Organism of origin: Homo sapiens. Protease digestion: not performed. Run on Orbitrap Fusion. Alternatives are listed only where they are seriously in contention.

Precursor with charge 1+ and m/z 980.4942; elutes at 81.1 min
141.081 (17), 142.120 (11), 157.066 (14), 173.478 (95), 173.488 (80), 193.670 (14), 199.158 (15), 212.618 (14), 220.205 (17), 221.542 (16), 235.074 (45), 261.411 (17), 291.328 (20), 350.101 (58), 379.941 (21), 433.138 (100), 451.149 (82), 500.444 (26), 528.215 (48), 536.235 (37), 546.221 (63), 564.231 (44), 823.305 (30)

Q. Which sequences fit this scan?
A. SM(+15.99)DTLLATL
Chance of being right: 98%

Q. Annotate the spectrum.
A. 235.074 is b2 +SM(+15.99), 350.101 is b3 +D, 451.149 is b4 +T, 564.231 is b5 +L, 433.138 is b4-H2O, 546.221 is b5-H2O, 536.235 is a5